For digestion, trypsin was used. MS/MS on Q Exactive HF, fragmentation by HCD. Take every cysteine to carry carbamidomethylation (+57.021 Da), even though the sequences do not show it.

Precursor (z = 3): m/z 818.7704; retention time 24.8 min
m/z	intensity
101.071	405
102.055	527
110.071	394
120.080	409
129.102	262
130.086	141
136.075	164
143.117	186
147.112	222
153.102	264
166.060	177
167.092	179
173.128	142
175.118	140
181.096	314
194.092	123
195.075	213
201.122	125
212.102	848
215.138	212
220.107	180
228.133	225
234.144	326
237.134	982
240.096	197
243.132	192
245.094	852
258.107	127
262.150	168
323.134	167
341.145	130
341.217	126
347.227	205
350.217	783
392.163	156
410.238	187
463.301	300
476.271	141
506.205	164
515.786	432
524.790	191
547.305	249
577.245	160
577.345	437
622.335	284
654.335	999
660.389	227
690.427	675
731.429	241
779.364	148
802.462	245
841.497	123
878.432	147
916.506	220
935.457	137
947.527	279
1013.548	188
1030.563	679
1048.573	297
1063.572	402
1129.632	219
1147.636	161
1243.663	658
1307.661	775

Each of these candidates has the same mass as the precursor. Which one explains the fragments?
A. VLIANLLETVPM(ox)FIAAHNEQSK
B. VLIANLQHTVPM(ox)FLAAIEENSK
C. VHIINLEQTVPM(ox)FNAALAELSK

Answer: C

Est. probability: 99%
Fragment matches:
imm(Q): 101.071
imm(E): 102.055
imm(H): 110.071
imm(F): 120.080
y1-H2O: 129.102
y1-NH3: 130.086
y1: 147.112
int TV-CO: 173.128
int TV: 201.122
int LE-CO: 215.138
int IN: 228.133
y2: 234.144
b2: 237.134
int EQ-H2O: 240.096
int LE: 243.132
int PM(ox): 245.094
int EQ: 258.107
int IIN: 341.217
y3: 347.227
b3: 350.217
int PM(ox)F: 392.163
b7^2: 410.238
b4: 463.301
y4: 476.271
int PM(ox)FN: 506.205
b9-H2O^2: 515.786
b9^2: 524.790
y5: 547.305
int PM(ox)FNA: 577.245
b5: 577.345
y12-CH4SO^2: 622.335
y12^2: 654.335
y6: 660.389
b6: 690.427
y7: 731.429
y8: 802.462
y9: 916.506
b8: 947.527
b9-H2O: 1030.563
b9: 1048.573
y10: 1063.572
b10-H2O: 1129.632
b10: 1147.636
y12-CH4SO: 1243.663
y12: 1307.661